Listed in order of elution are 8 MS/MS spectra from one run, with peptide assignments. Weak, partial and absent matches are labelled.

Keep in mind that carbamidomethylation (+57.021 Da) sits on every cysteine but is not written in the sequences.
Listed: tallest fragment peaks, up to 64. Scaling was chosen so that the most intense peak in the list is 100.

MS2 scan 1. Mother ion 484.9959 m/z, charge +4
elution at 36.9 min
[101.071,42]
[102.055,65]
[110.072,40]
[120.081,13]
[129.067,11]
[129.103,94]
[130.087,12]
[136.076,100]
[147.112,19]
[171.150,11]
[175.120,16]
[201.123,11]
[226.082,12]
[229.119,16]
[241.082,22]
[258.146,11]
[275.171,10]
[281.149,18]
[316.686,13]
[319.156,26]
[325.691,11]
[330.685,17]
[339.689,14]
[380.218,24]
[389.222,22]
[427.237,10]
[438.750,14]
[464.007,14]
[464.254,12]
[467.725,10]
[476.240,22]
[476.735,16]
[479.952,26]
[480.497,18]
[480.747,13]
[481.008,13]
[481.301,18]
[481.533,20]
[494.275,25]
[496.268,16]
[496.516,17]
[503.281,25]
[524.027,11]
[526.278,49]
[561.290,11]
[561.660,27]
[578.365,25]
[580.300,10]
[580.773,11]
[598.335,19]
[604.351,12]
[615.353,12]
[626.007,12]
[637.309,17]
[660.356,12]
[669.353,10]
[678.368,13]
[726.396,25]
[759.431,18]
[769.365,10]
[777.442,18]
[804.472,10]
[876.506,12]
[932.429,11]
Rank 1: EGHRVVVVEYDQGGHQK, 99%
Matched peaks:
101.071 → Imm-Q
102.055 → a1
110.072 → Imm-H
129.103 → y1-H2O
130.087 → y1-NH3
136.076 → Imm-Y
147.112 → y1
201.123 → int. VE-CO
229.119 → int. VE
258.146 → y2-NH3
275.171 → y2
281.149 → b5-H2O²⁺
319.156 → y6-NH3²⁺
330.685 → b6-H2O²⁺
339.689 → b6²⁺
380.218 → b7-H2O²⁺
389.222 → b7²⁺
438.750 → b8²⁺
480.497 → precursor-H2O⁴⁺
480.747 → precursor-NH3⁴⁺
494.275 → b9-H2O²⁺
503.281 → b9²⁺
526.278 → y5
561.290 → b5-H2O
580.773 → y10²⁺
637.309 → y6-NH3
660.356 → b6-H2O
678.368 → b6
759.431 → b7-H2O
769.365 → y7
777.442 → b7
876.506 → b8
932.429 → y8

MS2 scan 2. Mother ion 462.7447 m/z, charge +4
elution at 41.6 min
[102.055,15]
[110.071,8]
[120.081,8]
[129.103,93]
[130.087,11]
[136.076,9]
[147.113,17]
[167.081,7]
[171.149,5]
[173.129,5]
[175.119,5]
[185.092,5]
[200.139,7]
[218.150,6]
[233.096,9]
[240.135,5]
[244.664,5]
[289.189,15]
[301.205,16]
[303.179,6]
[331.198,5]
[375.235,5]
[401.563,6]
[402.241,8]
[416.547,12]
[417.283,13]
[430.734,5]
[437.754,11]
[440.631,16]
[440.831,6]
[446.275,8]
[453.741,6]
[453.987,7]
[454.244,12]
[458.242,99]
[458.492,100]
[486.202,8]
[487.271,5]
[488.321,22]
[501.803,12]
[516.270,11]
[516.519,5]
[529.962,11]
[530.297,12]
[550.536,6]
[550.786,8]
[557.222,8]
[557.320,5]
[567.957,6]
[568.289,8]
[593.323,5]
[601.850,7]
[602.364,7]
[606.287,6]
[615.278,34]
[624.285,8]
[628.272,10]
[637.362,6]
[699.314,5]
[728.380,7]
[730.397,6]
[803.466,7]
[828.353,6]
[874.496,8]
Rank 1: EMKDAAAEKASDIAKAAK, 99%
Matched peaks:
102.055 → a1
129.103 → y1-H2O
130.087 → y1-NH3
147.113 → y1
200.139 → y2-H2O
218.150 → y2
233.096 → a2
244.664 → y5²⁺
289.189 → y3
301.205 → y6²⁺
401.563 → y12³⁺
402.241 → y8²⁺
417.283 → y4
437.754 → y9²⁺
458.242 → precursor-H2O⁴⁺
458.492 → precursor-NH3⁴⁺
486.202 → b4-H2O
487.271 → y15³⁺
488.321 → y5
501.803 → y10²⁺
529.962 → y16³⁺
530.297 → y16³⁺+i
557.320 → y11-H2O²⁺
567.957 → b17³⁺
568.289 → b17³⁺+i
593.323 → y12-NH3²⁺
601.850 → y12²⁺
615.278 → b12-H2O²⁺
624.285 → b12²⁺
628.272 → b6-H2O
637.362 → y13²⁺
699.314 → b7-H2O
730.397 → y15²⁺
803.466 → y8
828.353 → b8-H2O
874.496 → y9

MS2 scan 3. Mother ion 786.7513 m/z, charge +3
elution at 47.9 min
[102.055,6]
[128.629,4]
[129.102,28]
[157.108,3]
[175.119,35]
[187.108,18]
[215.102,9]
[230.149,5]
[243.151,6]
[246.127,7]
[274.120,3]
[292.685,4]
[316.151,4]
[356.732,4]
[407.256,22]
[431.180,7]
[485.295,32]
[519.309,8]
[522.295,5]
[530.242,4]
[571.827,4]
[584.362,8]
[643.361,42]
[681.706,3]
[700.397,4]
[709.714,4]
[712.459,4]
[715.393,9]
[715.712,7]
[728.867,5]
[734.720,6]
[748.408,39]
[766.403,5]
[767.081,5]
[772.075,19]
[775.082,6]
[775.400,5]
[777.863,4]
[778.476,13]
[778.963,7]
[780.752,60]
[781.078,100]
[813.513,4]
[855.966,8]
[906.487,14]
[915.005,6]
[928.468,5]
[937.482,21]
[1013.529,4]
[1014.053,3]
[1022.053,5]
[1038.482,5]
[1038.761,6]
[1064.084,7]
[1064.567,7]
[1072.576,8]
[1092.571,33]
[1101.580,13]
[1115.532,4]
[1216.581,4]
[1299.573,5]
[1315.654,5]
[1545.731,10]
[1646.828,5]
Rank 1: DVTDVTGDRGVTVTETKVPGRR, 99%
Matched peaks:
102.055 → Imm-E
157.108 → y1-H2O
175.119 → y1
187.108 → a2
215.102 → b2
230.149 → int. TK
243.151 → y4²⁺
292.685 → y5²⁺
316.151 → b3
356.732 → y6²⁺
407.256 → y7²⁺
431.180 → b4
485.295 → y4
530.242 → b5
584.362 → y5
681.706 → y19³⁺
700.397 → y13²⁺
712.459 → y6
748.408 → y21³⁺
780.752 → precursor-H2O³⁺
781.078 → precursor-NH3³⁺
813.513 → y7
855.966 → y16-NH3²⁺
906.487 → y17-NH3²⁺
915.005 → y17²⁺
928.468 → b18-H2O²⁺
937.482 → b18²⁺
1013.529 → y19-NH3²⁺
1022.053 → y19²⁺
1072.576 → y20²⁺
1092.571 → b21²⁺
1115.532 → b11
1216.581 → b12
1315.654 → b13
1545.731 → b15

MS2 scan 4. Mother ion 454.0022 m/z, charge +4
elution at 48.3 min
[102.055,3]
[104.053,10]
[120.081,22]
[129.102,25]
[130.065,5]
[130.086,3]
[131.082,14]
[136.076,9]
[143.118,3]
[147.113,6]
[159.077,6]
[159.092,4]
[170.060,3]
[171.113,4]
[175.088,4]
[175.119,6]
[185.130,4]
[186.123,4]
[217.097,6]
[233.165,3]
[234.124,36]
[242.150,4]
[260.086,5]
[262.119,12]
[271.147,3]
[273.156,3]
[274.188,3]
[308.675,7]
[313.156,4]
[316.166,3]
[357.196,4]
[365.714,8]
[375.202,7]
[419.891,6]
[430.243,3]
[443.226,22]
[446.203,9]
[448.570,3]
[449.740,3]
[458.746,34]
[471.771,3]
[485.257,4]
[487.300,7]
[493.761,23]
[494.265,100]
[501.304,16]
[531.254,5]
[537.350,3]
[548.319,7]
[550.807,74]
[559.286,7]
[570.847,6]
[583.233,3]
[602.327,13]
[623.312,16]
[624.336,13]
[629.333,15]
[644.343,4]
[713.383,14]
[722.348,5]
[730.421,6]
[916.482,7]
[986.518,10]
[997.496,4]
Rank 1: SASREIASGKIPDPGSLK, 90%
Matched peaks:
102.055 → Imm-E
129.102 → y1-H2O
130.086 → y1-NH3
131.082 → a2
147.113 → y1
159.077 → b2
242.150 → y5-H2O²⁺
273.156 → int. SGK
357.196 → y7²⁺
449.740 → precursor-NH3⁴⁺
485.257 → b10-H2O²⁺
494.265 → b10²⁺
501.304 → y5
531.254 → b5
550.807 → b11²⁺
644.343 → b6
713.383 → y7
Probable second peptide in the scan: NFLAGEKDNVVR (3+, m/z 454.58): y1 175.119, b2 262.119, y2 274.188, b3 375.202, y4 487.300, y5 602.327, y6 730.421, y8 916.482

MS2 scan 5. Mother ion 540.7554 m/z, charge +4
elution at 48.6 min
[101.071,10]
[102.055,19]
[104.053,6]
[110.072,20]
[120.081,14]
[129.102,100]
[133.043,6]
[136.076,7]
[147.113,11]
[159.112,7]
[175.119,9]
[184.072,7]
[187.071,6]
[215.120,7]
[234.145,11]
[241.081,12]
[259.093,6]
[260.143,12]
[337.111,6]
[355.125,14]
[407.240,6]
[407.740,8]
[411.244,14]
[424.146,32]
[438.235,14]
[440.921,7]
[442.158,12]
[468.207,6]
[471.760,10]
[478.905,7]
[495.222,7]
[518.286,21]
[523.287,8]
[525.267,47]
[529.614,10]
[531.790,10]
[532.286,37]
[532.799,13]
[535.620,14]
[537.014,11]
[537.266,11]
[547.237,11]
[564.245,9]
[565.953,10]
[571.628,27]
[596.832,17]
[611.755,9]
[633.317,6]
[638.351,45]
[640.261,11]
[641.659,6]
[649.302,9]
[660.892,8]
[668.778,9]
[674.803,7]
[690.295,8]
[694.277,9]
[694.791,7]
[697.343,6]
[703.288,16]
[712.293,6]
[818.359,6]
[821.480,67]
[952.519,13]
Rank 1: QGQHQQQEEEGGSVLSGFSK, 99%
Matched peaks:
101.071 → a1
102.055 → Imm-E
110.072 → Imm-H
120.081 → Imm-F
129.102 → y1-H2O
147.113 → y1
234.145 → y2
438.235 → y4
525.267 → y5
547.237 → b9²⁺
611.755 → b10²⁺
638.351 → y6
640.261 → b11²⁺
668.778 → b12²⁺
690.295 → b6-NH3
703.288 → b13-H2O²⁺
712.293 → b13²⁺
818.359 → b15²⁺

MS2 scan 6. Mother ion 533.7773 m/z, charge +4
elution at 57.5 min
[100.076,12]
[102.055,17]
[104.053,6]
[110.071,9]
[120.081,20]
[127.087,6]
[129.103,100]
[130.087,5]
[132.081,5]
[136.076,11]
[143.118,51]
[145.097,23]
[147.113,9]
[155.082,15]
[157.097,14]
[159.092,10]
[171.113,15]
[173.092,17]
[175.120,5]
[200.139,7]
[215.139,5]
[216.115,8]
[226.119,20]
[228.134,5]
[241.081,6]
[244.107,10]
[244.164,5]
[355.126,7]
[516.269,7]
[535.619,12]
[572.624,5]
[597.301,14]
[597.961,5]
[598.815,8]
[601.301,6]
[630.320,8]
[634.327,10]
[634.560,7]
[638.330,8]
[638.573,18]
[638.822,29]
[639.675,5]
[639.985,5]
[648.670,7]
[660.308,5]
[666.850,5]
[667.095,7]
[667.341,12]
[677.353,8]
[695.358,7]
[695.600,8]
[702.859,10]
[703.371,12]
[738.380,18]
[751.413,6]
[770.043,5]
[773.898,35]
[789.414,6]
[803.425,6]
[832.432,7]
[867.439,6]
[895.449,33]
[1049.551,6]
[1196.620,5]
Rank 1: ATAVGWAAAHFSAEKTVEGTK, 99%
Matched peaks:
102.055 → Imm-E
110.071 → Imm-H
120.081 → Imm-F
129.103 → y1-H2O
130.087 → y1-NH3
145.097 → a2
147.113 → y1
155.082 → b2-H2O
159.092 → Imm-W
173.092 → b2
226.119 → b3-H2O
228.134 → int. AVG
516.269 → y15³⁺
597.301 → y17³⁺
598.815 → y11²⁺
630.320 → y18³⁺
667.341 → y12²⁺
702.859 → y13²⁺
738.380 → y14²⁺
773.898 → y15²⁺
895.449 → y17²⁺
1049.551 → y10
1196.620 → y11

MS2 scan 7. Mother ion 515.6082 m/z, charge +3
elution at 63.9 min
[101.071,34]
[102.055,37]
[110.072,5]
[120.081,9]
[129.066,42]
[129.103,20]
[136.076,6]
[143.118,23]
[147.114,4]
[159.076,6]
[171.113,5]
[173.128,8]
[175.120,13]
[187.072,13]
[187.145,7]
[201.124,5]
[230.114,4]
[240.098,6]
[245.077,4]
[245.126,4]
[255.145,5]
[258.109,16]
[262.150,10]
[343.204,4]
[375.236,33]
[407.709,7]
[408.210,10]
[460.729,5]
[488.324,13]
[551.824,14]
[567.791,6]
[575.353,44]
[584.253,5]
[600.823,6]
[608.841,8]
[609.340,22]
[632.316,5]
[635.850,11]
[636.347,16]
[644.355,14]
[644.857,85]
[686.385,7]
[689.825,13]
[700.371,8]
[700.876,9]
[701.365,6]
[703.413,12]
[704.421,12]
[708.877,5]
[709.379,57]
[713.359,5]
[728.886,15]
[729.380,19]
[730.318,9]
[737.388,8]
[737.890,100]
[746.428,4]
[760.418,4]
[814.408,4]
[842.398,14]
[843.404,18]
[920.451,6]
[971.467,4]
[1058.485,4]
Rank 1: AGEADRELQSILSR, 99%
Matched peaks:
101.071 → a2
102.055 → Imm-E
129.066 → b2
175.120 → y1
230.114 → a3
240.098 → b3-H2O
245.126 → y2-NH3
258.109 → b3
262.150 → y2
343.204 → y6-H2O²⁺
375.236 → y3
488.324 → y4
575.353 → y5
608.841 → y10²⁺
635.850 → y11-NH3²⁺
636.347 → y11-NH3²⁺+i
644.355 → y11²⁺
686.385 → y6-NH3
700.371 → y12-NH3²⁺
700.876 → y12-NH3²⁺+i
703.413 → y6
708.877 → y12²⁺
737.388 → y13²⁺
814.408 → a8
842.398 → b8

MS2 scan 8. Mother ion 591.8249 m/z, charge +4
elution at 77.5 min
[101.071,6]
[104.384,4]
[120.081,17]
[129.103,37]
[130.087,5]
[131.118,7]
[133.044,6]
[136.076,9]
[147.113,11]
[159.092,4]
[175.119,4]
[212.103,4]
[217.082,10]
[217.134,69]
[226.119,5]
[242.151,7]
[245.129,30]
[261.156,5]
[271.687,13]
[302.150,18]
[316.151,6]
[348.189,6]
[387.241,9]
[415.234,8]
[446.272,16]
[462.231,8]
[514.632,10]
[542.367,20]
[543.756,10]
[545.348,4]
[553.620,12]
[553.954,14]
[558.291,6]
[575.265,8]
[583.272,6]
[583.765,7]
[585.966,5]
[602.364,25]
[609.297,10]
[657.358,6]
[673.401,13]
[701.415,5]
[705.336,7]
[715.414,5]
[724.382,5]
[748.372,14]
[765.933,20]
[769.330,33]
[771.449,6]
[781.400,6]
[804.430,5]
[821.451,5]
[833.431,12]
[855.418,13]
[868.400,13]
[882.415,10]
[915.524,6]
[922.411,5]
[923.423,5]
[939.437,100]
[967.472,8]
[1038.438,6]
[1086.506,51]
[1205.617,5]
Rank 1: VDWKETPAAHVFNVDLPGLKK, 60%
Matched peaks:
120.081 → Imm-F
129.103 → y1-H2O
130.087 → y1-NH3
147.113 → y1
159.092 → Imm-W
271.687 → y5²⁺
542.367 → y5
609.297 → b11-NH3²⁺
748.372 → b13²⁺
855.418 → b15²⁺
Probable second peptide in the scan: TDVYWWDAK (2+, m/z 592.27): b2 217.082, b3 316.151, y5 705.336, y6 868.400, y7 967.472

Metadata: Conditions of this sample: material: tempeh; extract: SDS lysate, S-Trap tryptic peptides. The protease here was trypsin. For these measurements the instrument was Orbitrap Exploris 480 and fragmentation was done by HCD.